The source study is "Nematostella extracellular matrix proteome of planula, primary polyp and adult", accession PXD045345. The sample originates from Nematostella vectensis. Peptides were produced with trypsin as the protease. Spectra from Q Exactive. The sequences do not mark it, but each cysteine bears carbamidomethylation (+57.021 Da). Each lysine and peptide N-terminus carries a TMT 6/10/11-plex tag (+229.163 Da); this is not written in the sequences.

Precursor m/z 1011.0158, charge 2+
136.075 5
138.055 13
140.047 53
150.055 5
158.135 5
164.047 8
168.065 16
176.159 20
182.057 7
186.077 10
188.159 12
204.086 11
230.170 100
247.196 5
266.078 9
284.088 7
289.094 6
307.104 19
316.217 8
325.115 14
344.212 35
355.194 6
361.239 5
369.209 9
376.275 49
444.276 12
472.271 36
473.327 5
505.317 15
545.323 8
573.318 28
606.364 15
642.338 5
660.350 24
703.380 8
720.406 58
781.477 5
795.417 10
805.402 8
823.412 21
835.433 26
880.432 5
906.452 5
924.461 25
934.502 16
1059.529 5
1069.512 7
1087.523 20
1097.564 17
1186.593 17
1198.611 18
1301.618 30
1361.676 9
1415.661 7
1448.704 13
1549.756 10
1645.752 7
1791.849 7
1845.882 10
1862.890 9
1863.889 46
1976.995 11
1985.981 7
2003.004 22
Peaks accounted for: 230.170 whole tag, 720.406 y4, 376.275 y1, 472.271 b2, 344.212 b1, 1301.618 b9, 573.318 b3, 835.433 y5, 924.461 b6, 660.350 b4, 823.412 b5, 1087.523 b7, 1198.611 y8, 1097.564 y7, 1186.593 b8, 934.502 y6, 505.317 y2, 606.364 y3, 1448.704 y10, 444.276 a2, 795.417 a5, 1549.756 y11, 1361.676 y9, 545.323 a3, 805.402 b5-H2O, 316.217 a1, 703.380 y4-NH3, 1069.512 b7-H2O, 1645.752 b12, 1415.661 b10, 906.452 b6-H2O, 136.075 immonium Y, 1059.529 a7, 642.338 b4-H2O
Proposed sequence: NQTSYTYVDNTEK
Confidence in the match: 99%
Mods: only the fixed ones | Precursor mass error: +0.8 ppm | Matched intensity: 65% | Bonds covered: 12 of 12 | From protein: G domain-containing protein (NEMVEDRAFT_v1g218210, A7SVQ4) | Residues: 8-20 | Taxon: Nematostella vectensis | Precursor neutral mass: 2020.017 Da | Stretches of unproven order: none